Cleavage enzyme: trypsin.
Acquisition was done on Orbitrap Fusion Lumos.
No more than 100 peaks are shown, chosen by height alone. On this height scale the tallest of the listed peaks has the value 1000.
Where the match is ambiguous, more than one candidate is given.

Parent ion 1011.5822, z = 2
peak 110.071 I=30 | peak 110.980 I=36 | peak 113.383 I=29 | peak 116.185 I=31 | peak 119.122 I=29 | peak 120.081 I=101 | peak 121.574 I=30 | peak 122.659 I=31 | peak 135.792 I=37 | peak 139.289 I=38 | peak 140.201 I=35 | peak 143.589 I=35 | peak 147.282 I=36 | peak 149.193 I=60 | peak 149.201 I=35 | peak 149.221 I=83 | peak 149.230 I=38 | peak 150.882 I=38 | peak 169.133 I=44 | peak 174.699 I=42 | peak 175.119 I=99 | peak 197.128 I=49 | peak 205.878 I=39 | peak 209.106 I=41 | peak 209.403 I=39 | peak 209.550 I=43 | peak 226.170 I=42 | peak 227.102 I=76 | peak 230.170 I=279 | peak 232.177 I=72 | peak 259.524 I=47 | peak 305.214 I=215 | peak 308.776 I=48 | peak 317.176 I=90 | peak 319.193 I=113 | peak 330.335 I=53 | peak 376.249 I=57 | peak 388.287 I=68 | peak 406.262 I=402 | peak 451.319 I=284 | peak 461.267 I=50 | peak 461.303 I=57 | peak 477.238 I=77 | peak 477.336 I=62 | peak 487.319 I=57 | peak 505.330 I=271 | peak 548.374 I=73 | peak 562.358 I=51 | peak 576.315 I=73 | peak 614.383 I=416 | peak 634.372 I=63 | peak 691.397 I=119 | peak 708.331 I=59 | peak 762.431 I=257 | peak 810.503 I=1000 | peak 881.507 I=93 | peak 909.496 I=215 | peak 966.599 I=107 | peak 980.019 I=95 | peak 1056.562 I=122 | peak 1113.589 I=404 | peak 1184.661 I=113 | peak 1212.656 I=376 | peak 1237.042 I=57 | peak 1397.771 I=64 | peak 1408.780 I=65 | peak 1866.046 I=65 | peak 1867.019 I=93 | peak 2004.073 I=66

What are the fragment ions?
  451.319 y(1)+
  614.383 y(2)+
  810.503 y(4)+
  966.599 y(6)+
  406.262 b(1)+
  505.330 b(2)+
  634.372 b(3)+
  691.397 b(4)+
  762.431 b(5)+
  909.496 b(6)+
  1056.562 b(7)+
  1113.589 b(8)+
  1212.656 b(9)+
  1408.780 b(11)+
  487.319 b(2)-H2O+
  477.336 a(2)+
  881.507 a(6)+
  1184.661 a(9)+
  169.133 int VP-CO
  197.128 int VP
  120.081 imm. F
  305.214 whole tag

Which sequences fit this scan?
(+304.21)-TVQ(+0.98)GAFFGVPVYK(+304.21) [almost certain]

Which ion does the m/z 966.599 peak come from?
The ion at m/z 966.599 is y(6)+, corresponding to the last 6 residues (GVPVYK), charge 1+.

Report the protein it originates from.
Pregnancy zone protein (Pzp, Q61838), residues 625 to 637.

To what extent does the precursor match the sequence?
The error is +0.8 ppm, given a calculated m/z of 1011.5814.

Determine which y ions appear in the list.
y1, y2, y4 and y6.